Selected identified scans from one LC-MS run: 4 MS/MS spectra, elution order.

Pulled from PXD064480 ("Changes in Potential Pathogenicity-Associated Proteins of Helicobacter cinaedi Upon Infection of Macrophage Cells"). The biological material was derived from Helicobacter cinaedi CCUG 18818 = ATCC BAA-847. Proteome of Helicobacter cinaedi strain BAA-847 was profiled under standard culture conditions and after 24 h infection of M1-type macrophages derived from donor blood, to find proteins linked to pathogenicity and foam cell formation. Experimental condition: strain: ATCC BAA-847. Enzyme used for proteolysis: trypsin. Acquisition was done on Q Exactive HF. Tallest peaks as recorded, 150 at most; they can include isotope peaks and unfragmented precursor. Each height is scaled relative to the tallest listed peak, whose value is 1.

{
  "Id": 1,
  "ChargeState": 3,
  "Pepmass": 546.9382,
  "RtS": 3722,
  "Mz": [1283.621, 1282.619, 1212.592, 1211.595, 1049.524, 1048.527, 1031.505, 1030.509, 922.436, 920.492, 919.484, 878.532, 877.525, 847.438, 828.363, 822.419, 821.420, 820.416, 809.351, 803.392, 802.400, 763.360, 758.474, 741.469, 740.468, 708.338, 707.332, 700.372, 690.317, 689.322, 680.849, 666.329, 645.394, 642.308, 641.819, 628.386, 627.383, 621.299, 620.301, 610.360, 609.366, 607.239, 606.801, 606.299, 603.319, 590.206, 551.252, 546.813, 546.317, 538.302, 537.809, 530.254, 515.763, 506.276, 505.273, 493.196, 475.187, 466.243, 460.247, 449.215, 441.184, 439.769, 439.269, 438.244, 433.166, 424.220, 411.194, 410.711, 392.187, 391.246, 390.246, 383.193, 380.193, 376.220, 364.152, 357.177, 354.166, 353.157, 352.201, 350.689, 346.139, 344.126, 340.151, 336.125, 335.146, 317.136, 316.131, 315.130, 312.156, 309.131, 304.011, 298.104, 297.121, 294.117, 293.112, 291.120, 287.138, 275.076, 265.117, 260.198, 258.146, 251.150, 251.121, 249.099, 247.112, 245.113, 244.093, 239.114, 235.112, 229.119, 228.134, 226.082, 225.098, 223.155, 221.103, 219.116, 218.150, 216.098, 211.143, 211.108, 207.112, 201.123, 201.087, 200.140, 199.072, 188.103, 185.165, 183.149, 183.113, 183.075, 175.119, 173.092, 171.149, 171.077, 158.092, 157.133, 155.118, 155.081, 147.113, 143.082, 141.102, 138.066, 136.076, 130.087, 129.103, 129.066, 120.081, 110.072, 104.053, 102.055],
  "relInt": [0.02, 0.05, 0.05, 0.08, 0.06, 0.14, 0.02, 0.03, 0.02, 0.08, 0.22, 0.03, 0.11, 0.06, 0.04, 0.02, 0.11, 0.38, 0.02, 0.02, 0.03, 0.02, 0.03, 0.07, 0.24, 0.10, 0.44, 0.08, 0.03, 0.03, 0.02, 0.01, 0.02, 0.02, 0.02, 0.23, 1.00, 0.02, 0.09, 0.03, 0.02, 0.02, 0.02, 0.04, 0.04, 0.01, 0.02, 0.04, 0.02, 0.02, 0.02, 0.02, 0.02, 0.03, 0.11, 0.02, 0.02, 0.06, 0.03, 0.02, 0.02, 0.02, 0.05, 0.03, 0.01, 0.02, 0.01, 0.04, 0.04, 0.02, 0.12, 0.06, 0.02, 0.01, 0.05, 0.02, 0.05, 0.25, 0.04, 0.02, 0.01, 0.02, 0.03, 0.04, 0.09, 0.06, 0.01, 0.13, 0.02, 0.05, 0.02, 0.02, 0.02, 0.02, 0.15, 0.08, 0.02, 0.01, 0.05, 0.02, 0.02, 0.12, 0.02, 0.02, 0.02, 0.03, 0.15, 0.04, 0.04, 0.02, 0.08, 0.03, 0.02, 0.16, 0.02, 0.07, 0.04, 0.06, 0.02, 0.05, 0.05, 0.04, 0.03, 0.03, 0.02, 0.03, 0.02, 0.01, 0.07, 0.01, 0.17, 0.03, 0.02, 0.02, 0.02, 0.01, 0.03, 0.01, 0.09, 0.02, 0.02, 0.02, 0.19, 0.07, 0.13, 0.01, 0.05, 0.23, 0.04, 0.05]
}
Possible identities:
#1 INEAYEVLSDDSKR (99%)
Mods: none | Theoretical neutral mass: 1637.7897 Da | Precursor mass error: +1.9 ppm | Explained intensity: 38% | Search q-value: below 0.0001 | Neutral mass: 1637.793 Da
Fragment matches:
| m/z | ion |
|---|---|
| 102.055 | imm. E |
| 136.076 | imm. Y |
| 158.092 | y(1)-NH3 |
| 175.119 | y(1) |
| 200.140 | a(2) |
| 211.108 | b(2)-NH3 |
| 228.134 | b(2) |
| 297.121 | internal NEA-H2O |
| 315.130 | internal NEA |
| 316.131 | internal NEA M+1 |
| 340.151 | b(3)-NH3 |
| 346.139 | internal EAY-H2O |
| 354.166 | y(6)²⁺ |
| 357.177 | b(3) |
| 364.152 | internal EAY |
| 390.246 | y(3) |
| 391.246 | y(3) M+1 |
| 410.711 | y(7)²⁺ |
| 460.247 | y(8)²⁺ |
| 493.196 | internal EAYE |
| 505.273 | y(4) |
| 506.276 | y(4) M+1 |
| 515.763 | y(9)-H2O²⁺ |
| 606.299 | y(10)²⁺ |
| 606.801 | y(10)²⁺ M+1 |
| 620.301 | y(5) |
| 621.299 | y(5) M+1 |
| 641.819 | y(11)²⁺ |
| 689.322 | y(6)-H2O |
| 707.332 | y(6) |
| 708.338 | y(6) M+1 |
| 763.360 | y(13)²⁺ |
| 802.400 | y(7)-H2O |
| 803.392 | y(7)-NH3 |
| 820.416 | y(7) |
| 821.420 | y(7) M+1 |
| 822.419 | y(7) M+2 |
| 919.484 | y(8) |
| 920.492 | y(8) M+1 |
| 1030.509 | y(9)-H2O |
| 1031.505 | y(9)-H2O M+1 |
| 1048.527 | y(9) |
| 1049.524 | y(9) M+1 |
| 1211.595 | y(10) |
| 1212.592 | y(10) M+1 |
| 1282.619 | y(11) |
| 1283.621 | y(11) M+1 |
Probably co-isolated: NTHIPLLER (2+, m/z 546.81): b(2) 216.098, b(3) 353.157, b(4) 466.243, y(5) 627.383, y(6) 740.468, y(7) 877.525

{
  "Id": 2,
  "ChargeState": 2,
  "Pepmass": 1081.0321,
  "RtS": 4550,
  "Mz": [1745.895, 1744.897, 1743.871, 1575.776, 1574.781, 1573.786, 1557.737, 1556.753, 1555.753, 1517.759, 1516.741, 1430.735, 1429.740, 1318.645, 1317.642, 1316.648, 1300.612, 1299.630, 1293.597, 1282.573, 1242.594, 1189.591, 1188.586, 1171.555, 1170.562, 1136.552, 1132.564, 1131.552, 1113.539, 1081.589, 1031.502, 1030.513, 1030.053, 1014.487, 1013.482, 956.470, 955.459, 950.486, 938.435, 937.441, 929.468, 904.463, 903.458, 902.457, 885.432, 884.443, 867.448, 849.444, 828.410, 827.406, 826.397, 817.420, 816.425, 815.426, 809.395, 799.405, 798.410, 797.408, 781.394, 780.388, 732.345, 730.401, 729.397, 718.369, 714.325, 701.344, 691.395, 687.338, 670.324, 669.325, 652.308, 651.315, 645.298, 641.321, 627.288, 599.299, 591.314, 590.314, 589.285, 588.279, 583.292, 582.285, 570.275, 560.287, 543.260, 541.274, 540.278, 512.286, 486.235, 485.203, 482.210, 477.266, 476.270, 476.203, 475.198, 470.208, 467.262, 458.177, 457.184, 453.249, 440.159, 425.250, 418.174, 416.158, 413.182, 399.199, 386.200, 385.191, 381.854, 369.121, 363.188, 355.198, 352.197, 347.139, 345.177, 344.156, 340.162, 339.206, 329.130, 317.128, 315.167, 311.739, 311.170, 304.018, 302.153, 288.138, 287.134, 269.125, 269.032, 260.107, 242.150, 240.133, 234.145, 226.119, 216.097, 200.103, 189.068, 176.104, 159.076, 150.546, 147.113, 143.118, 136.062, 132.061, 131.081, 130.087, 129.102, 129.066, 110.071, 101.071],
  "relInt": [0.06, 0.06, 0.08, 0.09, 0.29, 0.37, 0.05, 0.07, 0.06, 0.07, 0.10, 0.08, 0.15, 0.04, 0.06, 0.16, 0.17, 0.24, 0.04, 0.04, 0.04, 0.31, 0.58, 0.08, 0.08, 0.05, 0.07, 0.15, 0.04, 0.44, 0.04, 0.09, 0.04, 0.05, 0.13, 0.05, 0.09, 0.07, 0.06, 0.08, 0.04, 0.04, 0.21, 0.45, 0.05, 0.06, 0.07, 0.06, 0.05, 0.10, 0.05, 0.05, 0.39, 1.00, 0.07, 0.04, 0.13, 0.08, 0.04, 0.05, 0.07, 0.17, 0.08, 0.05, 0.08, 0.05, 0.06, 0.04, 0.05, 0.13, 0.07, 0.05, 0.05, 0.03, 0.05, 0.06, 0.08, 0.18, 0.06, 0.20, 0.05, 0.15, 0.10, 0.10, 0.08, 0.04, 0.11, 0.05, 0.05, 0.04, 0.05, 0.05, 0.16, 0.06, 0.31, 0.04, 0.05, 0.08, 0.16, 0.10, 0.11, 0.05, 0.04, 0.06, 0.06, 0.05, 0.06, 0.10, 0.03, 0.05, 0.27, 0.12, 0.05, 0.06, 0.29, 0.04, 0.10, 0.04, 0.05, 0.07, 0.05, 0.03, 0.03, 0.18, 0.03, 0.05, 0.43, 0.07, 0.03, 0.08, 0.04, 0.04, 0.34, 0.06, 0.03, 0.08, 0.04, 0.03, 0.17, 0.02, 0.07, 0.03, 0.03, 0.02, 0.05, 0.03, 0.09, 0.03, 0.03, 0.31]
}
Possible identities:
#1 SAQMGIGSLQGTQSPQNIESK (99%)
Mods: none | Theoretical neutral mass: 2160.0481 Da | Precursor mass error: +0.7 ppm | Explained intensity: 72% | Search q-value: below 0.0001 | Neutral mass: 2160.050 Da
Fragment matches:
| m/z | ion |
|---|---|
| 101.071 | imm. Q |
| 129.102 | y(1)-H2O |
| 130.087 | y(1)-NH3 |
| 131.081 | a(2) |
| 147.113 | y(1) |
| 159.076 | b(2) |
| 189.068 | internal MG |
| 200.103 | internal AQ |
| 216.097 | internal QS |
| 226.119 | internal PQ |
| 234.145 | y(2) |
| 242.150 | internal LQ |
| 260.107 | internal QM |
| 269.125 | b(3)-H2O |
| 287.134 | b(3) |
| 288.138 | b(3) M+1 |
| 302.153 | internal MGI |
| 315.167 | internal GIGS |
| 317.128 | internal QMG |
| 340.162 | internal PQN |
| 345.177 | y(3)-H2O |
| 363.188 | y(3) |
| 386.200 | internal GSLQ |
| 418.174 | b(4) |
| 457.184 | b(5)-H2O |
| 458.177 | b(5)-NH3 |
| 475.198 | b(5) |
| 476.203 | b(5) M+1 |
| 476.270 | y(4) |
| 560.287 | a(6) |
| 570.275 | b(6)-H2O |
| 582.285 | internal PQNIE |
| 583.292 | internal PQNIE M+1 |
| 588.279 | b(6) |
| 589.285 | b(6) M+1 |
| 590.314 | y(5) |
| 591.314 | y(5) M+1 |
| 627.288 | b(7)-H2O |
| 645.298 | b(7) |
| 669.325 | internal PQNIES |
| 670.324 | internal PQNIES M+1 |
| 701.344 | y(6)-NH3 |
| 714.325 | b(8)-H2O |
| 718.369 | y(6) |
| 732.345 | b(8) |
| 797.408 | y(7)-H2O |
| 798.410 | y(7)-NH3 |
| 815.426 | y(7) |
| 816.425 | y(7) M+1 |
| 827.406 | b(9)-H2O |
| 828.410 | b(9)-H2O M+1 |
| 884.443 | y(8)-H2O |
| 885.432 | y(8)-NH3 |
| 902.457 | y(8) |
| 903.458 | y(8) M+1 |
| 904.463 | y(8) M+2 |
| 929.468 | y(18)-NH3²⁺ |
| 955.459 | b(10)-H2O |
| 956.470 | b(10)-H2O M+1 |
| 1013.482 | b(11)-NH3 |
| 1014.487 | b(11)-NH3 M+1 |
| 1030.513 | b(11) |
| 1113.539 | b(12)-H2O |
| 1131.552 | b(12) |
| 1132.564 | b(12) M+1 |
| 1170.562 | y(11)-H2O |
| 1188.586 | y(11) |
| 1189.591 | y(11) M+1 |
| 1242.594 | b(13)-NH3 |
| 1299.630 | y(12)-NH3 |
| 1316.648 | y(12) |
| 1317.642 | y(12) M+1 |
| 1318.645 | y(12) M+2 |
| 1429.740 | y(13) |
| 1430.735 | y(13) M+1 |
| 1516.741 | y(14) |
| 1555.753 | y(15)-H2O |
| 1556.753 | y(15)-NH3 |
| 1573.786 | y(15) |
| 1574.781 | y(15) M+1 |
| 1575.776 | y(15) M+2 |
| 1743.871 | y(17) |

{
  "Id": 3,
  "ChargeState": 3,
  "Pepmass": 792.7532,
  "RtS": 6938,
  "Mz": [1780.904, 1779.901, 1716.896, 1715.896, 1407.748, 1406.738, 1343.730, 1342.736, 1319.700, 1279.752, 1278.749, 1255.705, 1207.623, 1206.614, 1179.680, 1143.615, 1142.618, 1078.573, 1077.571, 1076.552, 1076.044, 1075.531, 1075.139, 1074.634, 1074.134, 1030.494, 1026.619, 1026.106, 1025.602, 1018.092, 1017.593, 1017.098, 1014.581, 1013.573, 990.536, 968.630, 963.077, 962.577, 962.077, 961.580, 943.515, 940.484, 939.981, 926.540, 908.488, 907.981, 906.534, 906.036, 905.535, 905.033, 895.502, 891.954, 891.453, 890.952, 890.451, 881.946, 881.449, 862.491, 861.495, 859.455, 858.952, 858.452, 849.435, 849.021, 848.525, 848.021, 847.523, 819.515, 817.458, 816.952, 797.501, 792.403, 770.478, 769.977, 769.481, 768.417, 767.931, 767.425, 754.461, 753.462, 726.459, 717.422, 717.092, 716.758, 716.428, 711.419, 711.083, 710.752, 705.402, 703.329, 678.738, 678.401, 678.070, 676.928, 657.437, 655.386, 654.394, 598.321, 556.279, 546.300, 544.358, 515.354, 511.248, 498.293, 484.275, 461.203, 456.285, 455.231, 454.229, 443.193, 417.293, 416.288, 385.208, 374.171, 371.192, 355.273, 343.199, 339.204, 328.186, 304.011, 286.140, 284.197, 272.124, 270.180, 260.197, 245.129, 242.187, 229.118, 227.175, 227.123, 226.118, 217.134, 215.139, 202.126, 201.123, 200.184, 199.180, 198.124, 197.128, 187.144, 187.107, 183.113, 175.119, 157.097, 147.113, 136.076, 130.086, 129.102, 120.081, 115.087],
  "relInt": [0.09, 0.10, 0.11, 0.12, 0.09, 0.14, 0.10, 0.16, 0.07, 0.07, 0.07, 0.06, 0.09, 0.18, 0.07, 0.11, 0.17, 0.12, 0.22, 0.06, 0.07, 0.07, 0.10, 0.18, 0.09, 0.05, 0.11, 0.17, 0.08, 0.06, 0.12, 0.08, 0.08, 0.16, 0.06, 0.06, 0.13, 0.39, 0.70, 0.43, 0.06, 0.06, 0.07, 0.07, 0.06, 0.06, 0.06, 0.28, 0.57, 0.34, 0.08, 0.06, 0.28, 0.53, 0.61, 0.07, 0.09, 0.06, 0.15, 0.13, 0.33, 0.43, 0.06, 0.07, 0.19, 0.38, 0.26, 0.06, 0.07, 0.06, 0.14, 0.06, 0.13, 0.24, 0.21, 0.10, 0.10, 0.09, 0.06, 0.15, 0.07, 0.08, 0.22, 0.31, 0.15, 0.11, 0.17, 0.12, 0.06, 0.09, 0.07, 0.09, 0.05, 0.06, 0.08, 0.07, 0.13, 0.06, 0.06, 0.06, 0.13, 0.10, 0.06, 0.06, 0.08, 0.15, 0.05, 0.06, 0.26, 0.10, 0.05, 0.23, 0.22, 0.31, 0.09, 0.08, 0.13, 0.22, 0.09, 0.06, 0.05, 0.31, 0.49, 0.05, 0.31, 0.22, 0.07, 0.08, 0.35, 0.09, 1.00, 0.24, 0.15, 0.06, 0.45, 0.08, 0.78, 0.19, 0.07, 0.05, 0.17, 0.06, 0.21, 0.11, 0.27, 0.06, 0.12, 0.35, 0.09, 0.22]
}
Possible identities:
#1 ILGVDVPFESLESEGM[+15.9949]LGALKR (99%)
Mods: oxidation on M16 | Theoretical neutral mass: 2375.2406 Da | Precursor mass error: -1.2 ppm | Explained intensity: 38% | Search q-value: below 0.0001 | Neutral mass: 2375.238 Da
Fragment matches:
| m/z | ion |
|---|---|
| 120.081 | imm. F |
| 175.119 | y(1) |
| 199.180 | a(2) |
| 200.184 | a(2) M+1 |
| 227.175 | b(2) |
| 270.180 | internal LGV |
| 272.124 | internal GVD |
| 284.197 | b(3) |
| 371.192 | internal GVDV |
| 374.171 | internal PFE |
| 385.208 | internal LGVD |
| 461.203 | internal PFES |
| 498.293 | b(5) |
| 544.358 | y(5) |
| 657.437 | y(6) |
| 703.329 | internal PFESLE |
| 797.501 | y(8)-CH4SO |
| 858.452 | y(16)-CH4SO²⁺ |
| 858.952 | y(16)-CH4SO²⁺ M+1 |
| 859.455 | y(16)-CH4SO²⁺ M+2 |
| 861.495 | y(8) |
| 881.449 | y(16)-H2O²⁺ |
| 881.946 | y(16)-H2O²⁺ M+1 |
| 890.451 | y(16)²⁺ |
| 890.952 | y(16)²⁺ M+1 |
| 891.453 | y(16)²⁺ M+2 |
| 891.954 | y(16)²⁺ M+3 |
| 907.981 | y(17)-CH4SO²⁺ |
| 908.488 | y(17)-CH4SO²⁺ M+1 |
| 926.540 | y(9)-CH4SO |
| 939.981 | y(17)²⁺ |
| 940.484 | y(17)²⁺ M+1 |
| 990.536 | y(9) |
| 1013.573 | y(10)-CH4SO |
| 1014.581 | y(10)-CH4SO M+1 |
| 1075.531 | y(20)²⁺ |
| 1077.571 | y(10) |
| 1078.573 | y(10) M+1 |
| 1142.618 | y(11)-CH4SO |
| 1143.615 | y(11)-CH4SO M+1 |
| 1206.614 | y(11) |
| 1207.623 | y(11) M+1 |
| 1255.705 | y(12)-CH4SO |
| 1319.700 | y(12) |
| 1342.736 | y(13)-CH4SO |
| 1343.730 | y(13)-CH4SO M+1 |
| 1406.738 | y(13) |
| 1407.748 | y(13) M+1 |
| 1715.896 | y(16)-CH4SO |
| 1716.896 | y(16)-CH4SO M+1 |
| 1779.901 | y(16) |
| 1780.904 | y(16) M+1 |

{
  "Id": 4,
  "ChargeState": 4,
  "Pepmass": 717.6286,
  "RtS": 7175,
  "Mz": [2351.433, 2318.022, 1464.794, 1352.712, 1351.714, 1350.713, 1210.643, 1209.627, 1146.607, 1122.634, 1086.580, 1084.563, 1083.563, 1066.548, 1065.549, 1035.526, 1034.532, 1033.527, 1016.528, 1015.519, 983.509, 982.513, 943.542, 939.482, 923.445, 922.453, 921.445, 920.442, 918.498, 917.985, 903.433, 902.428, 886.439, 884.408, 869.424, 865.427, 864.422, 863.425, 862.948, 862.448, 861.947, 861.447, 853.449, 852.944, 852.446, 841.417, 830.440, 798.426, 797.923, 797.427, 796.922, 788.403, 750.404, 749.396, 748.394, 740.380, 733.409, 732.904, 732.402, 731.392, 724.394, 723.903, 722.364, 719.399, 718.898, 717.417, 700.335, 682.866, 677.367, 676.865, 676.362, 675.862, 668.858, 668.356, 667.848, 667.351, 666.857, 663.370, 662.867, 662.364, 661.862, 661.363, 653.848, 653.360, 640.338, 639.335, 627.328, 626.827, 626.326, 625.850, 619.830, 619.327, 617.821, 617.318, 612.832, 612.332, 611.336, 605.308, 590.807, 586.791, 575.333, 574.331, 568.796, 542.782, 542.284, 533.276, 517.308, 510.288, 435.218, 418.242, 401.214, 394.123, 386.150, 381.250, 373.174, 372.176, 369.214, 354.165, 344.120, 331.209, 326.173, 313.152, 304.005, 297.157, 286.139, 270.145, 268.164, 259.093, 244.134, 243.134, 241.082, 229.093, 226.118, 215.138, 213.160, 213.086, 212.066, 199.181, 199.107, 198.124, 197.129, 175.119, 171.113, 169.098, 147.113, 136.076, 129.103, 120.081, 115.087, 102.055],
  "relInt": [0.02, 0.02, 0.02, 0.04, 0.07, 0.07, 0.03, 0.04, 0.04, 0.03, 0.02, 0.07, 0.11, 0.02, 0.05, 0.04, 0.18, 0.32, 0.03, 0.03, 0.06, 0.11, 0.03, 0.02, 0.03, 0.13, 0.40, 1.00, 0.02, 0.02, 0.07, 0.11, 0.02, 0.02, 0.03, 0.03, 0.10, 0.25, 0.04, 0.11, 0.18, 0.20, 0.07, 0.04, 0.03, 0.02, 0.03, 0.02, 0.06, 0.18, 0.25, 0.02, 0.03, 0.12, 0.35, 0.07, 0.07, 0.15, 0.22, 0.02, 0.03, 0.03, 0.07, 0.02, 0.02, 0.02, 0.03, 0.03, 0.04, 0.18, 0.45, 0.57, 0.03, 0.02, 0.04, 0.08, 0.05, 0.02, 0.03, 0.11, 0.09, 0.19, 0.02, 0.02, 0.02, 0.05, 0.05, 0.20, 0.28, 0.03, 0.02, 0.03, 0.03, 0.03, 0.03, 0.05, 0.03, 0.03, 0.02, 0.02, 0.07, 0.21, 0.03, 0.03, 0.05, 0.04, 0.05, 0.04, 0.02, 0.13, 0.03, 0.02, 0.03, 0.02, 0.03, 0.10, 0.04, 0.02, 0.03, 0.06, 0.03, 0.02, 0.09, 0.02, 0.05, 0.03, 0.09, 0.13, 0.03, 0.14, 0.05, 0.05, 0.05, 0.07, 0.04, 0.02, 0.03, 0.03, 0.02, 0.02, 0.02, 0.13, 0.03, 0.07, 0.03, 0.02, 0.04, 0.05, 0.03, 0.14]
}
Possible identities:
#1 NNDKIHFITPAVIEEILGDSSGVSGVR (99%)
Mods: none | Theoretical neutral mass: 2866.4825 Da | Precursor mass error: +1.0 ppm | Explained intensity: 87% | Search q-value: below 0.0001 | Neutral mass: 2866.485 Da
Fragment matches:
| m/z | ion |
|---|---|
| 102.055 | imm. E |
| 120.081 | imm. F |
| 169.098 | internal PA |
| 171.113 | internal AV |
| 175.119 | y(1) |
| 197.129 | internal IT-H2O |
| 199.107 | internal TP |
| 212.066 | b(2)-NH3 |
| 213.160 | internal VI |
| 215.138 | internal IT |
| 229.093 | b(2) |
| 241.082 | internal EE-H2O |
| 243.134 | internal IE |
| 244.134 | internal IE M+1 |
| 259.093 | internal EE |
| 268.164 | internal PAV |
| 270.145 | internal TPA |
| 286.139 | internal LGD |
| 331.209 | y(3) |
| 344.120 | b(3) |
| 354.165 | internal IEE-H2O |
| 369.214 | internal TPAV |
| 372.176 | internal IEE |
| 373.174 | internal LGDS |
| 381.250 | internal PAVI |
| 401.214 | y(4)-NH3 |
| 418.242 | y(4) |
| 435.218 | b(7)²⁺ |
| 517.308 | y(5) |
| 533.276 | b(9)-H2O²⁺ |
| 542.284 | b(9)²⁺ |
| 542.782 | b(9)²⁺ M+1 |
| 574.331 | y(6) |
| 575.333 | y(6) M+1 |
| 590.807 | b(10)²⁺ |
| 612.332 | b(16)³⁺ |
| 617.318 | b(11)-H2O²⁺ |
| 617.821 | b(11)-NH3²⁺ |
| 626.326 | b(11)²⁺ |
| 626.827 | b(11)²⁺ M+1 |
| 627.328 | b(11)²⁺ M+2 |
| 639.335 | internal PAVIEE |
| 640.338 | internal PAVIEE M+1 |
| 661.363 | y(7) |
| 662.364 | y(7) M+1 |
| 663.370 | y(7) M+2 |
| 666.857 | b(12)-H2O²⁺ |
| 667.351 | b(12)-NH3²⁺ |
| 667.848 | b(12)-NH3²⁺ M+1 |
| 668.356 | b(12)-NH3²⁺ M+2 |
| 668.858 | b(12)-NH3²⁺ M+3 |
| 675.862 | b(12)²⁺ |
| 676.362 | b(12)²⁺ M+1 |
| 676.865 | b(12)²⁺ M+2 |
| 677.367 | b(12)²⁺ M+3 |
| 722.364 | b(6) |
| 732.402 | b(13)²⁺ |
| 732.904 | b(13)²⁺ M+1 |
| 733.409 | b(13)²⁺ M+2 |
| 748.394 | y(8) |
| 749.396 | y(8) M+1 |
| 750.404 | y(8) M+2 |
| 788.403 | b(14)-NH3²⁺ |
| 796.922 | b(14)²⁺ |
| 797.427 | b(14)²⁺ M+1 |
| 797.923 | b(14)²⁺ M+2 |
| 798.426 | b(14)²⁺ M+3 |
| 852.446 | b(15)-H2O²⁺ |
| 852.944 | b(15)-NH3²⁺ |
| 853.449 | b(15)-NH3²⁺ M+1 |
| 861.447 | b(15)²⁺ |
| 861.947 | b(15)²⁺ M+1 |
| 862.448 | b(15)²⁺ M+2 |
| 862.948 | b(15)²⁺ M+3 |
| 863.425 | y(9) |
| 864.422 | y(9) M+1 |
| 865.427 | y(9) M+2 |
| 869.424 | b(7) |
| 902.428 | y(10)-H2O |
| 903.433 | y(10)-H2O M+1 |
| 917.985 | b(16)²⁺ |
| 918.498 | y(26)³⁺ |
| 920.442 | y(10) |
| 921.445 | y(10) M+1 |
| 922.453 | y(10) M+2 |
| 982.513 | b(8) |
| 983.509 | b(8) M+1 |
| 1015.519 | y(11)-H2O |
| 1016.528 | y(11)-H2O M+1 |
| 1033.527 | y(11) |
| 1034.532 | y(11) M+1 |
| 1065.549 | b(9)-H2O |
| 1066.548 | b(9)-H2O M+1 |
| 1083.563 | b(9) |
| 1084.563 | b(9) M+1 |
| 1146.607 | y(12) |
| 1350.713 | b(12) |
| 1351.714 | b(12) M+1 |
| 1352.712 | b(12) M+2 |